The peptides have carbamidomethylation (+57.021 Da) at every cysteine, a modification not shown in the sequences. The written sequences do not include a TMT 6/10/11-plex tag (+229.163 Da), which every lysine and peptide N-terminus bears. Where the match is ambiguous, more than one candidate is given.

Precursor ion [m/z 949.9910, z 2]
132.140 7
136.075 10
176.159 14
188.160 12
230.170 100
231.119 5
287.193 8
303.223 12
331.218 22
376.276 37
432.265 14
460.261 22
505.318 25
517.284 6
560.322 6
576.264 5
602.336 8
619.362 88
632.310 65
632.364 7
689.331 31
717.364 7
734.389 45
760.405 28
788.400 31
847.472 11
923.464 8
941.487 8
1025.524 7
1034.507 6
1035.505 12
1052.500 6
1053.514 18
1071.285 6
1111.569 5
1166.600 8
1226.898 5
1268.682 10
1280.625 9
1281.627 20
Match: TEGDGVYTLN[+0.9840]NEK
Certainty: near certain
Modifications: deamidation on N10; Error: -0.0 ppm; Intensity explained: 78%; Backbone bonds with an ion: 11 of 12; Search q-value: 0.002; From protein: Haptoglobin (HP, P00738); Position in protein: 119-131; Neutral mass: 1897.967 Da
Peaks accounted for: 376.276 -> y_1 +K; 505.318 -> y_2 +E; 619.362 -> y_3 +N; 734.389 -> y_4 +N[+0.9840]; 847.472 -> y_5 +L; 331.218 -> b_1 +T; 460.261 -> b_2 +E; 517.284 -> b_3 +G; 632.310 -> b_4 +D; 689.331 -> b_5 +G; 788.400 -> b_6 +V; 1280.625 -> b_10; 602.336 -> y_3-17; 717.364 -> y_4-17; 1034.507 -> b_8-18; 303.223 -> a_1; 432.265 -> a_2; 760.405 -> a_6; 941.487 -> precursor-17^2+; 136.075 -> imm Y; 230.170 -> cleaved tag

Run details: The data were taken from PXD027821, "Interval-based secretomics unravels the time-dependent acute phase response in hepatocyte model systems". Source species: Homo sapiens. Sample conditions: material: secretome (cell culture supernatant). Proteins were subjected to digestion with trypsin. Instrument for these spectra: Q Exactive.